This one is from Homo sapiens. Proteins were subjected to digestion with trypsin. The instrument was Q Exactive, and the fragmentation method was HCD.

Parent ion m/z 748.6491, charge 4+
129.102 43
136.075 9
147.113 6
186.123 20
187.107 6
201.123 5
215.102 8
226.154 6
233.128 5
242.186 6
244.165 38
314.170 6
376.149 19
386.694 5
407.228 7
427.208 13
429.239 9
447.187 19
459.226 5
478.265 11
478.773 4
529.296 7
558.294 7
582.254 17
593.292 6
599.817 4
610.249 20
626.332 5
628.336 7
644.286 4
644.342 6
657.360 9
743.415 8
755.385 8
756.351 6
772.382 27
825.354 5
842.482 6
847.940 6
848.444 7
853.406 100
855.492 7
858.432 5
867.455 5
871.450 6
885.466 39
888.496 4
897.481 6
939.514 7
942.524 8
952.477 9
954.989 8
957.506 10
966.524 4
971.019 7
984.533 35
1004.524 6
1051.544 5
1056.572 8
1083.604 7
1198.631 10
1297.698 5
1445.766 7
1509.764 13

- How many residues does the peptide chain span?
  It has 27 residues.

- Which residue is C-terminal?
  It is lysine (K).

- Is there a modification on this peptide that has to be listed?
  Yes; oxidation on M18.

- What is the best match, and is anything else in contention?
  IKTADQDLVVDVGKPLTM[Oxidation]VVPYDAYPK (prob. 99%)

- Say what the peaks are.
  129.102 is y1-H2O; 136.075 is imm. Y; 147.113 is y1; 186.123 is internal GK; 187.107 is internal VD-CO; 215.102 is internal VD; 226.154 is y2-H2O; 242.186 is b2; 244.165 is y2; 314.170 is internal VVD; 376.149 is internal PYD; 386.694 is b7 2+; 407.228 is y3; 427.208 is y7 2+; 447.187 is internal PYDA; 459.226 is internal PLTM[Oxidation]; 478.265 is y4; 529.296 is b5; 558.294 is internal PLTM[Oxidation]V; 593.292 is y5; 599.817 is b11 2+; 610.249 is internal PYDAY; 657.360 is b6; 755.385 is y13 2+; 756.351 is y6; 772.382 is b7; 847.940 is y15 2+; 848.444 is y15 2+ iso1; 853.406 is y7; 867.455 is b8-H2O; 885.466 is b8; 888.496 is b17-H2O 2+; 897.481 is y16 2+; 952.477 is y8; 954.989 is y17 2+; 966.524 is b9-H2O; 971.019 is b18 2+; 984.533 is b9; 1004.524 is y18 2+; 1051.544 is y9; 1083.604 is b10; 1198.631 is b11; 1297.698 is b12; 1445.766 is y13-CH4SO; 1509.764 is y13

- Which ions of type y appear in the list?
  y1, y2, y3, y4, y5, y6, y7, y8, y9, y13, y15, y16, y17 and y18.

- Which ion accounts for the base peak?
  m/z 853.406 = y7; the last 7 residues (PYDAYPK), charge 1+.

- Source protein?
  Titin (TTN, Q8WZ42), residues 13929 to 13955.

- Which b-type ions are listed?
  b2, b5, b6, b7, b8, b9, b10, b11, b12 and b18.